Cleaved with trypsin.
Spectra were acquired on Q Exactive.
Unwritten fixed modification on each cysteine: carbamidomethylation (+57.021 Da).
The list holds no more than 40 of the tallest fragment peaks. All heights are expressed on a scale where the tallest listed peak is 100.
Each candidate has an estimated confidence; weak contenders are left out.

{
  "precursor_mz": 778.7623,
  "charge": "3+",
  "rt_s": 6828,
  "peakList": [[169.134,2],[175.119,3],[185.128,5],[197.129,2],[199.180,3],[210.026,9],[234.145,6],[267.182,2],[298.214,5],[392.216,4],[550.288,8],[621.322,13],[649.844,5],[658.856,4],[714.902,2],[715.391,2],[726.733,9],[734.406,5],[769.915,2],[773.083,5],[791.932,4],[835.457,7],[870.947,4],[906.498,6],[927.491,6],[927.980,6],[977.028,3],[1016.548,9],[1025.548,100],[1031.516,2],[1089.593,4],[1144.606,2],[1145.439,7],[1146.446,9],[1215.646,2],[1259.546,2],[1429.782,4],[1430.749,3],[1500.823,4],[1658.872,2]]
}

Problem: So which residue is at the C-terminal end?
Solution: The residue is lysine (K).

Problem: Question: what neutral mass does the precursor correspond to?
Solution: Subtract 1.00728 from the m/z and multiply the result by 3: 2333.265 Da.

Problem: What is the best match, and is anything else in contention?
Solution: GVKPVISDRDFTIATIAGTSASK - 99%

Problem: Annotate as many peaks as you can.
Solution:
234.145 → y(2) +SK
392.216 → y(4) +SA
550.288 → y(6) +GT
621.322 → y(7) +A
734.406 → y(8) +I
835.457 → y(9) +T
906.498 → y(10) +A
769.915 → y(15)^2+
870.947 → y(17)^2+ +SD
927.491 → y(18)^2+ +I
977.028 → y(19)^2+ +V
1025.548 → y(20)^2+ +P
1089.593 → y(21)^2+ +K
726.733 → y(21)^3+
714.902 → b(13)^2+
1016.548 → y(20)-18^2+
267.182 → b(3)-18
649.844 → b(12)-17^2+
791.932 → b(15)-18^2+
773.083 → parent-17^3+
169.134 → int PV-28
185.128 → int IA
197.129 → int PV